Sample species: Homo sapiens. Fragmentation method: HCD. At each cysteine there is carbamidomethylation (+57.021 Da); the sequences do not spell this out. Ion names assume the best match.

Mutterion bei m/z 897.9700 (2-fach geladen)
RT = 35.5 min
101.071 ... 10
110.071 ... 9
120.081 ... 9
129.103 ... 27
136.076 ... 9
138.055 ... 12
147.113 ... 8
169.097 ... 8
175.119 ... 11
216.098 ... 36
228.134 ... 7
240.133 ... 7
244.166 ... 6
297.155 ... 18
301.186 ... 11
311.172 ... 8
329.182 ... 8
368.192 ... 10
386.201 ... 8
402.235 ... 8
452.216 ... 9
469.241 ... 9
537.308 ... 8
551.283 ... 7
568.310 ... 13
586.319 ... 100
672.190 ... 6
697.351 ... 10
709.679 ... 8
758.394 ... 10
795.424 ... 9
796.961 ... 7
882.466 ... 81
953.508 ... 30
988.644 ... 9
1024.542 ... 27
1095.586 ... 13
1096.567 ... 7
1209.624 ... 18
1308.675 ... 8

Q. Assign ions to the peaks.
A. y1 +K (147.113); y2 +P (244.166); y3 +G (301.186); y4 +T (402.235); y9 (882.466); y10 +A (953.508); y11 +A (1024.542); y12 +A (1095.586); b2 +TN (216.098); b3 +L (329.182); b4 +G (386.201); b6 +TV (586.319); b13 (1209.624); y1-H2O (129.103); y7-NH3 (697.351); b3-H2O (311.172); b4-H2O (368.192); b5-H2O (469.241); b6-H2O (568.310); int(AP) (169.097); int(NL) (228.134); int(AAP) (240.133); int(PAQ) (297.155); imm Q (101.071)

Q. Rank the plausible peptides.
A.
1. TNLGTVNAAAPAQPSTGPK, 99%

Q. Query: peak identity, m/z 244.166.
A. For m/z 244.166, the assignment is y2: the last 2 residues (PK), charge 1+.

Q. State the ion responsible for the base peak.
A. That's b6 at m/z 586.319, in other words the first 6 residues (TNLGTV), charge 1+.